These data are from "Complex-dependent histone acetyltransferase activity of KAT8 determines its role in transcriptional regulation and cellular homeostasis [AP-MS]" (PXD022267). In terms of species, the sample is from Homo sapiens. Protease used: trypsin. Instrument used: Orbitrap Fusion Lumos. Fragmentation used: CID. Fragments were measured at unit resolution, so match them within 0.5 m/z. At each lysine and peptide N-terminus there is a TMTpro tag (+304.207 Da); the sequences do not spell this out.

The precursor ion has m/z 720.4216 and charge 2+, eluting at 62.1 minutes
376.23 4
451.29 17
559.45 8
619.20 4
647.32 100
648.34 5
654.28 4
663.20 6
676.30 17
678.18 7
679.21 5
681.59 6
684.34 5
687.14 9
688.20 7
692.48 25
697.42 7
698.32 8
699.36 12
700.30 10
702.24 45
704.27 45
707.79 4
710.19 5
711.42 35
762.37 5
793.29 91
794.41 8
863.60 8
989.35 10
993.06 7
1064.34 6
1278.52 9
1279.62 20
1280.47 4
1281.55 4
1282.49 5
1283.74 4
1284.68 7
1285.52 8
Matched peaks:
- y1, 451.29
- y3, 647.32
- y4, 762.37
- y5, 863.60
- y7, 1064.34
- b1, 376.23
- b4, 678.18
- b5, 793.29
- b7, 989.35
- parent-H2O 2+, 711.42
- y3 isotope, 648.34
- b5 isotope, 794.41
Potential peptides:
- ANSTDPVK - high, 98%
Calculated monoisotopic mass: 1438.8277 Da; Mass error: +0.7 ppm; Matched intensity: 50%; Bonds covered: 5 of 7; Measured neutral mass: 1438.829 Da; Order not fixed by the main ion series: N2-S3, P6-V7